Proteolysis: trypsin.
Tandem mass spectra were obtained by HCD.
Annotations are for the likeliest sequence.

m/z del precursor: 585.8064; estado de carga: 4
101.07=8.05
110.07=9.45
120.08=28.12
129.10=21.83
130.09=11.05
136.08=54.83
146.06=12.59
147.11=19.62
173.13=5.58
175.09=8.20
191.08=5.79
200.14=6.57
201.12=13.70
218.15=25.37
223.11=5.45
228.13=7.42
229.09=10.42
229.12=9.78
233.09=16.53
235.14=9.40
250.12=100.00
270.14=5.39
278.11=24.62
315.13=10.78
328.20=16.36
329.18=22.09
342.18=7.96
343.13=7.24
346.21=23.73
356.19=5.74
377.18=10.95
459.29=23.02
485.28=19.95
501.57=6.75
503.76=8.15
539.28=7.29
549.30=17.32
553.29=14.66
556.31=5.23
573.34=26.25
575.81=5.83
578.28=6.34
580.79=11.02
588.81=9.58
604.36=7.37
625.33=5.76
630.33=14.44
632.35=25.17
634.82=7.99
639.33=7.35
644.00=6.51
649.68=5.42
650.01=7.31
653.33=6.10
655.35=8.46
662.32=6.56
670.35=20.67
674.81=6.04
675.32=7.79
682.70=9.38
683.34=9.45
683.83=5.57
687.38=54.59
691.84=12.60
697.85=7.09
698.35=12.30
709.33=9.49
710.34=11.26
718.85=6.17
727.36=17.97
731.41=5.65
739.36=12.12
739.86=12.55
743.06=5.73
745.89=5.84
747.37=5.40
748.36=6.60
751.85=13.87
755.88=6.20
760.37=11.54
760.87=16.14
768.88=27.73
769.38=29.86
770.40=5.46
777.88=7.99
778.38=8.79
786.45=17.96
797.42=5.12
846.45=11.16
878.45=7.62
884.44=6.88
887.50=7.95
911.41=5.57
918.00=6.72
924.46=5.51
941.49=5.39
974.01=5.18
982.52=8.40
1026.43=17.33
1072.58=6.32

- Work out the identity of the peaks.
  147.11 y(1) +K | 218.15 y(2) +A | 346.21 y(3) +Q | 459.29 y(4) +L | 573.34 y(5) +N | 687.38 y(6) +N | 786.45 y(7) +V | 887.50 y(8) +T | 1072.58 y(10) +NA | 918.00 y(16)++ | 982.52 y(17)++ +E | 655.35 y(17)+++ | 278.11 b(2) +NY | 377.18 b(3) +V | 578.28 b(9)++ | 634.82 b(10)++ +L | 691.84 b(11)++ +N | 727.36 b(12)++ +A | 777.88 b(13)++ +T | 884.44 b(15)++ +VN | 129.10 y(1)-H2O | 130.09 y(1)-NH3 | 200.14 y(2)-H2O | 201.12 y(2)-NH3 | 328.20 y(3)-H2O | 329.18 y(3)-NH3 | 556.31 y(5)-NH3 | 670.35 y(6)-NH3 | 974.01 y(17)-NH3++ | 718.85 b(12)-NH3++ | 768.88 b(13)-H2O++ | 250.12 a(2) | 228.13 internal LN | 229.09 internal NN | 229.12 internal VE | 342.18 internal NNL | 356.19 internal NLQ | 101.07 immonium Q | 110.07 immonium H | 136.08 immonium Y | 769.38 b(13)-H2O++ isotope | 778.38 b(13)++ isotope

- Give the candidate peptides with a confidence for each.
  - NYVEELNRHLNATVNNLQAK 0.99